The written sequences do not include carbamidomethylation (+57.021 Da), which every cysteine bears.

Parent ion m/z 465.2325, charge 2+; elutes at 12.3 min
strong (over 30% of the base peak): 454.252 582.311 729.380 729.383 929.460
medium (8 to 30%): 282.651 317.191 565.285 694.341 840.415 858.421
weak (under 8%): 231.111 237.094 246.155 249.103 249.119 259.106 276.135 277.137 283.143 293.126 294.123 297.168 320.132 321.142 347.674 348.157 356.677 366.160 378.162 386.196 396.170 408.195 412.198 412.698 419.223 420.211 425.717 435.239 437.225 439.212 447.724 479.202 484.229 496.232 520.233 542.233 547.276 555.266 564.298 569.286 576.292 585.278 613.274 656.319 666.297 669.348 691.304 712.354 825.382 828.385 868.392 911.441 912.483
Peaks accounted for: 246.155 [y2 +AR] | 317.191 [y3 +A] | 454.252 [y4 +H] | 582.311 [y5 +Q] | 729.380 [y6 +F] | 858.421 [y7 +E] | 348.157 [b3 +AEF] | 613.274 [b5 +QH] | 437.225 [y4-NH3] | 565.285 [y5-NH3] | 283.143 [y5-NH3²⁺] | 712.354 [y6-NH3] | 356.677 [y6-NH3²⁺] | 840.415 [y7-H2O] | 666.297 [b6-H2O] | 585.278 [a5] | 929.460 [precursor] | 276.135 [int FQ] | 484.229 [int FQHA] | 542.233 [int EFQH]
Best candidate: AEFQHAAR
Certainty: 0.99
Mods: none
Calculated monoisotopic mass: 928.4515 Da
Precursor error: -1.1 ppm
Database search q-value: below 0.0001
Protein: Cytochrome cbb3 oxidase, subunit ccoQ (ccoQ, A0A0H3C7E7)
Protein's organism: Caulobacter vibrioides
Residues whose order the peaks leave open: A7-R8

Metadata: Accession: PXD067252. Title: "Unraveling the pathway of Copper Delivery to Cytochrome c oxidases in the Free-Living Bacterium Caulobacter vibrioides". Material from Caulobacter vibrioides NA1000 was analysed. The protein sample was treated with trypsin for digestion. Mass spectrometer used: timsTOF Pro.